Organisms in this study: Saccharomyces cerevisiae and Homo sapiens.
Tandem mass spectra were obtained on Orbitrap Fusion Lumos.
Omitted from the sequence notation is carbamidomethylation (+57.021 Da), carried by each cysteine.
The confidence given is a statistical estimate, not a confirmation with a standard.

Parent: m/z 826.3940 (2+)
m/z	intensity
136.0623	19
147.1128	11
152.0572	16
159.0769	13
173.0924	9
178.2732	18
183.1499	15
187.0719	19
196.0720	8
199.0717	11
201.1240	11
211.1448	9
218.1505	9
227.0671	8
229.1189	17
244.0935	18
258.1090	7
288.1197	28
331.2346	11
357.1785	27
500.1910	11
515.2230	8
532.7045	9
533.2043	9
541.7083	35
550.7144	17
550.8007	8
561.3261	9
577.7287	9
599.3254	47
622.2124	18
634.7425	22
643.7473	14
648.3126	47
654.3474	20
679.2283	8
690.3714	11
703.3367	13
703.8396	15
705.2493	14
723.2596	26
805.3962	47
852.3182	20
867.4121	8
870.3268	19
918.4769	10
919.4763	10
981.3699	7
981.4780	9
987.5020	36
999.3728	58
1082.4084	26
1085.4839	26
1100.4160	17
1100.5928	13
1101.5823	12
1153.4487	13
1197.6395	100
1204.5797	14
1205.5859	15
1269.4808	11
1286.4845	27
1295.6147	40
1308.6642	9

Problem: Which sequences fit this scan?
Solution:
* IDQPIS[Phospho]IDETELAK (very strong)

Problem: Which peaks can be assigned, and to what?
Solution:
y11-H3PO4 1197.6395
y11-H3PO4^2+ 599.3254
y11^2+ 648.3126
y7 805.3962
y11 1295.6147
y9-H3PO4 987.5020
b3 357.1785
y9 1085.4839
int DQ 244.0935
b2 229.1189
int PI-CO 183.1499
y12-H2O^2+ 13C 703.8396
y10-H3PO4 1100.5928
y12-H2O^2+ 703.3367
y10-H3PO4 13C 1101.5823
y3 331.2346
y6 690.3714
y1 147.1128
a2 201.1240
y8 13C 919.4763
y8 918.4769
y5 561.3261
y2 218.1505
int PI 211.1448
y10-H3PO4^2+ 550.8007

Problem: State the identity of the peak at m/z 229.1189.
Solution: Ion b2 is the peak at m/z 229.1189: the first 2 residues (ID), charge 1+.

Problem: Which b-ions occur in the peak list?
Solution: b2 and b3.